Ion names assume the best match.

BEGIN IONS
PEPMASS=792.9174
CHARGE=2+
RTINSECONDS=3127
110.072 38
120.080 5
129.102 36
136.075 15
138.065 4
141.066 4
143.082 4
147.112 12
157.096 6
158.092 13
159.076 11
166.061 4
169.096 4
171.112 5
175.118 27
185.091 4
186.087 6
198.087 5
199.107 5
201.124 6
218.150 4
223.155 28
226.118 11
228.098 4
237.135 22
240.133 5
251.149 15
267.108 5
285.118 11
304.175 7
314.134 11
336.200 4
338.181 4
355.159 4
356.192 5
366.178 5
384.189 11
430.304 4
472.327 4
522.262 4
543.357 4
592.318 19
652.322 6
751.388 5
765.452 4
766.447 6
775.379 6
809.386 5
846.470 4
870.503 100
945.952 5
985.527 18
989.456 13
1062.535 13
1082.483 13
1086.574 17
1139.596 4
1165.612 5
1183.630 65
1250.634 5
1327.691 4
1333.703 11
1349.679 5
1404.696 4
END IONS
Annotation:
y1 175.118
y4 472.327
y5 543.357
y8 870.503
y9 985.527
y10 1086.574
y11 1183.630
y11++ 592.318
y13 1327.691
b2 157.096
y1-NH3 158.092
y11-H2O 1165.612
b3-H2O 240.133
b5-H2O 384.189
a2 129.102
internal-GT-H2O 141.066
internal-AA 143.082
internal-GT 159.076
internal-PT-CO 171.112
internal-SP 185.091
internal-PT 199.107
internal-PTD 314.134
Proposed peptide: VGTGSPTDPTEAALIR
Probability: 99%
Modifications: none
Calculated mass: 1583.8155 Da
Precursor error: +3.0 ppm
Share of listed intensity explained: 52%
Bonds covered: 9 of 15
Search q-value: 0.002
Residues the ladder does not order: V1-G2, G4-S5, P9-E11, A13-I15

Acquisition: The sample analysed here came from Dreissena polymorpha. Protease used: trypsin. Data acquired on Q Exactive.